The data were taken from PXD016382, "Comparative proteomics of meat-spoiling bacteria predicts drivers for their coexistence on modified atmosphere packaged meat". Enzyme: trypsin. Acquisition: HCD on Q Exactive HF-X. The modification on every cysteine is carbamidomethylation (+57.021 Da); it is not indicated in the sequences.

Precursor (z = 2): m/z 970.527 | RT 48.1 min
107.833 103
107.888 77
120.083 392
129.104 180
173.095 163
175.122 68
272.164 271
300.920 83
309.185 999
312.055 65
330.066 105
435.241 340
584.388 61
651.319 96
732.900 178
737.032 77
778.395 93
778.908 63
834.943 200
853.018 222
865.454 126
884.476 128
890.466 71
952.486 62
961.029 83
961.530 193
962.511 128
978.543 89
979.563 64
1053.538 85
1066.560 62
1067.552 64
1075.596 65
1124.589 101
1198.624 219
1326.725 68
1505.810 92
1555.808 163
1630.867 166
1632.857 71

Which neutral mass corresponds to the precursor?
Mass (neutral) 1939.039 Da, computed as (m/z − 1.00728) × 2.

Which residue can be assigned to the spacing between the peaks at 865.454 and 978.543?
The residue mass of leucine or isoleucine (L/I) is 113.084, which matches the gap of 113.089.

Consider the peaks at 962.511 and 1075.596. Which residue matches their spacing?
The observed gap, 113.085, agrees with the residue mass of leucine or isoleucine (L/I), 113.084.

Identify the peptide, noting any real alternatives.
TAVLGGDKGYITITDYPR (prob. 99%)

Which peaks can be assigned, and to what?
{"y1": 175.122, "y3": 435.241, "y5": 651.319, "y7": 865.454, "y8": 978.543, "y10": 1198.624, "y11": 1326.725, "y14": 1555.808, "y14++": 778.395, "y16++": 884.476, "b2": 173.095, "b3": 272.164, "b10": 962.511, "b11": 1075.596, "b15": 1505.810, "b16++": 834.943, "y9-NH3": 1124.589, "precursor-H2O++": 961.530}

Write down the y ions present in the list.
y1, y3, y5, y7, y8, y10, y11, y14 and y16.